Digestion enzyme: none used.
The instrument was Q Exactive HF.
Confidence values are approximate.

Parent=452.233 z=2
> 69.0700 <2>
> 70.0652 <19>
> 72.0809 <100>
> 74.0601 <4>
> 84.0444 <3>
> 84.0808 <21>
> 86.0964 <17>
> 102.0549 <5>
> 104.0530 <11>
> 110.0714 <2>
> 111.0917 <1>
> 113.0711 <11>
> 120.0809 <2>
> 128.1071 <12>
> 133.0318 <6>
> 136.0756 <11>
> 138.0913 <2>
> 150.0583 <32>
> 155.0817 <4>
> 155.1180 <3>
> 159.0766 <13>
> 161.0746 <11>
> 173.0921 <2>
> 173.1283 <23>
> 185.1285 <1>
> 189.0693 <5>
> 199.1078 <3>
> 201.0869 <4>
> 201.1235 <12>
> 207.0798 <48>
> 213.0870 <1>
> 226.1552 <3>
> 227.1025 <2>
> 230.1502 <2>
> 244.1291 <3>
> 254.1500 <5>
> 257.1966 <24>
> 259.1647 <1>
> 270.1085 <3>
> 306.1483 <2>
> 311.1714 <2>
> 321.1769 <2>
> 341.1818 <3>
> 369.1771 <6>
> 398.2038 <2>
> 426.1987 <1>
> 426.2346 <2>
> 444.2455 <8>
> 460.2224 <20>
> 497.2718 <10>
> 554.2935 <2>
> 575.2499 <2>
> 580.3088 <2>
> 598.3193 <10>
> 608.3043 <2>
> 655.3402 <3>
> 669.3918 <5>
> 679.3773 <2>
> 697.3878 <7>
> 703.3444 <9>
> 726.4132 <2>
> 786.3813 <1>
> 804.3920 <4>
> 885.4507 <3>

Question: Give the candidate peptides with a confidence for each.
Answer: {"VTKDPGVGM": "99%"}

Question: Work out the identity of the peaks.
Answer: 70.0652 = imm. P; 72.0809 = imm. V; 74.0601 = imm. T; 84.0808 = imm. K-NH3; 104.0530 = imm. M; 150.0583 = y1; 155.0817 = internal-PG; 173.1283 = a2; 189.0693 = y2-H2O; 201.1235 = b2; 207.0798 = y2; 213.0870 = internal-DP; 230.1502 = internal-TK; 244.1291 = internal-KD; 254.1500 = internal-PGV; 270.1085 = internal-DPG; 306.1483 = y3; 311.1714 = internal-PGVG; 341.1818 = internal-KDP; 369.1771 = internal-DPGV; 398.2038 = internal-KDPG; 426.2346 = b4-H2O; 444.2455 = b4; 460.2224 = y5; 575.2499 = y6; 580.3088 = b6-H2O; 598.3193 = b6; 669.3918 = a7; 679.3773 = b7-H2O; 697.3878 = b7; 703.3444 = y7; 786.3813 = y8-H2O; 804.3920 = y8